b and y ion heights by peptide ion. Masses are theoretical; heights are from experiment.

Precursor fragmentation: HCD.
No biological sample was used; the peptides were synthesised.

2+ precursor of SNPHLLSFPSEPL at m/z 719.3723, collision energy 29
```
(132.102, 3) "y1"
(202.082, 1) "b2"
(229.155, 100) "y2"
(436.194, 5) "b4"
(542.282, 7) "y5"
(549.278, 10) "b5"
(662.362, 10) "b6"
(749.394, 5) "b7"
(896.462, 9) "b8"
(1080.547, 1) "b10"
(1209.590, 13) "b11"
```

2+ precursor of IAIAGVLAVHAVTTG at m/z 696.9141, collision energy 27
```
(177.087, 38) "y2"
(185.128, 100) "b2"
(278.135, 41) "y3"
(298.213, 77) "b3"
(369.250, 33) "b4"
(426.271, 13) "b5"
(448.240, 2) "y5"
(473.298, 5) "b10++"
(508.816, 16) "b11++"
(525.340, 42) "b6"
(558.350, 7) "b12++"
(585.299, 29) "y6"
(604.854, 4) "y13++"
(608.874, 9) "b13++"
(638.424, 11) "b7"
(684.367, 19) "y7"
(709.461, 9) "b8"
(755.405, 33) "y8"
(808.529, 5) "b9"
(868.489, 52) "y9"
(945.588, 4) "b10"
(967.557, 13) "y10"
(1016.625, 15) "b11"
(1024.579, 66) "y11"
(1095.616, 61) "y12"
(1115.693, 50) "b12"
(1208.700, 16) "y13"
(1216.741, 13) "b13"
(1279.737, 6) "y14"
```

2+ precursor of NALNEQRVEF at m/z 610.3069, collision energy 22
```
(166.086, 20) "y1"
(186.087, 57) "b2"
(295.129, 21) "y2"
(299.171, 67) "b3"
(394.197, 7) "y3"
(413.214, 12) "b4"
(413.712, 11) "b7++"
(461.225, 3) "y7++"
(463.246, 14) "b8++"
(517.767, 36) "y8++"
(527.767, 100) "b9++"
(542.257, 10) "b5"
(550.298, 16) "y4"
(553.285, 9) "y9++"
(670.315, 3) "b6"
(678.357, 20) "y5"
(807.400, 22) "y6"
(826.417, 9) "b7"
(921.442, 77) "y7"
(925.485, 28) "b8"
(1034.526, 37) "y8"
(1054.528, 9) "b9"
(1105.564, 1) "y9"
```

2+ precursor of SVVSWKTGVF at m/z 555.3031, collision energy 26
```
(166.086, 30) "y1"
(187.108, 95) "b2"
(265.155, 2) "y2"
(286.176, 27) "b3"
(369.203, 2) "y6++"
(373.208, 8) "b4"
(412.719, 2) "y7++"
(423.224, 2) "y4"
(462.253, 26) "y8++"
(551.319, 20) "y5"
(559.287, 1) "b5"
(737.398, 39) "y6"
(788.430, 2) "b7"
(824.430, 100) "y7"
(845.452, 7) "b8"
(923.499, 94) "y8"
(944.520, 24) "b9"
```

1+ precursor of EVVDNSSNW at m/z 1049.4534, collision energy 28
```
(205.097, 13) "y1"
(229.118, 71) "b2"
(319.140, 70) "y2"
(328.187, 33) "b3"
(406.172, 26) "y3"
(443.214, 48) "b4"
(493.204, 23) "y4"
(557.257, 68) "b5"
(607.247, 27) "y5"
(644.289, 100) "b6"
(722.274, 33) "y6"
(731.321, 23) "b7"
(821.342, 37) "y7"
(845.364, 24) "b8"
```

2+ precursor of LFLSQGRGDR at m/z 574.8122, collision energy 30
```
(175.119, 100) "y1"
(261.160, 67) "b2"
(347.167, 11) "y3"
(444.736, 33) "y8++"
(518.270, 22) "y9++"
(974.505, 89) "b9"
```

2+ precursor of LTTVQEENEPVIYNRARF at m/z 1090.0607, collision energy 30
```
(568.322, 50) "y9++"
(689.865, 100) "y11++"
(754.386, 100) "y12++"
(1007.521, 100) "b17++"
(1135.637, 100) "y9"
```

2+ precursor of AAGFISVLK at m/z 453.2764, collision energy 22
```
(143.081, 42) "b2"
(147.113, 3) "y1"
(200.103, 8) "b3"
(260.197, 3) "y2"
(347.171, 5) "b4"
(353.729, 3) "y6++"
(359.265, 1) "y3"
(382.239, 3) "y7++"
(417.758, 8) "y8++"
(446.297, 12) "y4"
(460.255, 1) "b5"
(559.381, 24) "y5"
(706.450, 10) "y6"
(763.471, 100) "y7"
(834.508, 11) "y8"
```

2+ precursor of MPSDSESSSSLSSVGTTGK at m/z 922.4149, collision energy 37
```
(147.113, 18) "y1"
(204.134, 49) "y2"
(229.101, 20) "b2"
(305.182, 58) "y3"
(316.133, 25) "b3"
(406.230, 25) "y4"
(431.159, 19) "b4"
(463.251, 100) "y5"
(518.192, 8) "b5"
(562.320, 41) "y6"
(647.234, 7) "b6"
(649.352, 37) "y7"
(734.266, 7) "b7"
(736.384, 51) "y8"
(849.468, 17) "y9"
(856.895, 10) "y18++"
(936.500, 20) "y10"
(1023.532, 17) "y11"
(1110.564, 24) "y12"
(1197.596, 31) "y13"
(1326.638, 8) "y14"
(1615.729, 8) "y17"
```

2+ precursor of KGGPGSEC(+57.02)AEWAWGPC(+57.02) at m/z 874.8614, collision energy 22
```
(179.048, 8) "y1"
(276.101, 75) "y2"
(333.123, 100) "y3"
(519.202, 41) "y4"
(580.245, 3) "b11++"
(590.239, 13) "y5"
(613.294, 3) "b7"
(615.764, 3) "b12++"
(708.804, 2) "b13++"
(737.314, 11) "b14++"
(776.318, 7) "y6"
(785.841, 7) "b15++"
(844.362, 5) "b9"
(973.404, 13) "b10"
(1159.484, 14) "b11"
(1230.521, 35) "b12"
(1416.600, 53) "b13"
(1473.622, 29) "b14"
```

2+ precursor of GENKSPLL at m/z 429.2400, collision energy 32
```
(132.102, 100) "y1"
(187.071, 36) "b2"
(245.186, 12) "y2"
(258.624, 4) "b5++"
(301.114, 8) "b3"
(307.151, 32) "b6++"
(342.239, 33) "y3"
(363.693, 3) "b7++"
(429.209, 39) "b4"
(429.271, 17) "y4"
(516.241, 73) "b5"
(557.366, 9) "y5"
(613.294, 27) "b6"
(671.409, 20) "y6"
(726.378, 26) "b7"
```